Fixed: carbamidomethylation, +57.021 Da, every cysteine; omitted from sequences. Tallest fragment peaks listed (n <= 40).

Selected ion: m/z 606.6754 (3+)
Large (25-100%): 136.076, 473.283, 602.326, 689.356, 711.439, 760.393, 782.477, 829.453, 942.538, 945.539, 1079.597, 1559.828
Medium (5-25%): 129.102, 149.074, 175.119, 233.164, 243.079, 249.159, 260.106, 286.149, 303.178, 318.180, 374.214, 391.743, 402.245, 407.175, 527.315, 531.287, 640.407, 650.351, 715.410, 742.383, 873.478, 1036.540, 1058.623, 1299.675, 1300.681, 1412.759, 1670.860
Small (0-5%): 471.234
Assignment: KADVLLAAYLASEVAQR (99%)
Mods: none
Calculated monoisotopic mass: 1817.0047 Da
Precursor mass error: -0.2 ppm
Backbone bonds with an ion: 12 of 16
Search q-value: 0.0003
Source protein: Peptidase M24 domain-containing protein (NEMVEDRAFT_v1g171629, A7SKM1)
Position in protein: 143-159
Labelled peaks: 760.393 [y7], 689.356 [y6], 945.539 [b9], 782.477 [b8], 136.076 [imm(Y)], 473.283 [y4], 602.326 [y5], 711.439 [b7], 374.214 [y3], 873.478 [y8], 175.119 [y1], 640.407 [b6], 303.178 [y2], 391.743 [b8(2+)], 286.149 [y2-NH3], 742.383 [y7-H2O], 1036.540 [y9], 1058.623 [b10], 527.315 [b5]

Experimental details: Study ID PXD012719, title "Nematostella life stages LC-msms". Sample from Nematostella vectensis. Protease for the digest: trypsin. Data acquired on Q Exactive. Where isotope peaks gave a fragment's charge, it was converted to its singly charged m/z.